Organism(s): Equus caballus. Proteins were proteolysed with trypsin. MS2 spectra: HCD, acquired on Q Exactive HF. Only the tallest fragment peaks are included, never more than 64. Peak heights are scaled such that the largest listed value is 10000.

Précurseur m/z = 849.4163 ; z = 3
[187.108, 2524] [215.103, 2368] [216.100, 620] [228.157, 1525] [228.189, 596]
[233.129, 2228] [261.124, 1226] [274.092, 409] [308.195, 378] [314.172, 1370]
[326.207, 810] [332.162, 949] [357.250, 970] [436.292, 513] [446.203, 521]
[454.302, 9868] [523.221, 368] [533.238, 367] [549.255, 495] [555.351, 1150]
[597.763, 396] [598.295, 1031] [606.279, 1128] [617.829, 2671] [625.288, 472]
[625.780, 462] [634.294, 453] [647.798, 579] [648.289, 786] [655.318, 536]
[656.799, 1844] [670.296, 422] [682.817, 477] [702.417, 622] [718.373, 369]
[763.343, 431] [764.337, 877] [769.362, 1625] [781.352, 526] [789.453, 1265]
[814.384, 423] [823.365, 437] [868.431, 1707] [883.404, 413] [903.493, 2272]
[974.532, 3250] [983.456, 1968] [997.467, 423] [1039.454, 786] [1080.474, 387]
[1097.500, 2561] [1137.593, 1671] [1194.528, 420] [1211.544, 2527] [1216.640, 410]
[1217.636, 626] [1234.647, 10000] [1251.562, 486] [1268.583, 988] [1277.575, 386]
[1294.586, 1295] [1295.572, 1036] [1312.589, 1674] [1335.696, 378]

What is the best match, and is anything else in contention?
DVVFHGNVDNNTPYANSFTPPIK
Conf.: 0.99
Next best: nothing close

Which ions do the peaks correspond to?
357.250 [y3]; 454.302 [y4]; 555.351 [y5]; 702.417 [y6]; 789.453 [y7]; 903.493 [y8]; 974.532 [y9]; 1137.593 [y10]; 1234.647 [y11]; 617.829 [y11++]; 1335.696 [y12]; 215.103 [b2]; 314.172 [b3]; 598.295 [b5]; 655.318 [b6]; 769.362 [b7]; 868.431 [b8]; 983.456 [b9]; 1097.500 [b10]; 549.255 [b10++]; 1211.544 [b11]; 606.279 [b11++]; 1312.589 [b12]; 656.799 [b12++]; 436.292 [y4-H2O]; 1216.640 [y11-H2O]; 1080.474 [b10-NH3]; 1194.528 [b11-NH3]; 597.763 [b11-NH3++]; 1294.586 [b12-H2O]; 1295.572 [b12-NH3]; 647.798 [b12-H2O++]; 648.289 [b12-NH3++]; 187.108 [a2]; 216.100 [int(NT)]; 233.129 [int(PY-CO)]; 261.124 [int(PY)]; 308.195 [int(PPI)]; 332.162 [int(PYA)]; 446.203 [int(PYAN)]; 533.238 [int(PYANS)]

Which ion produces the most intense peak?
At m/z 1234.647 the ion is y11, which denotes the last 11 residues (PYANSFTPPIK), charge 1+.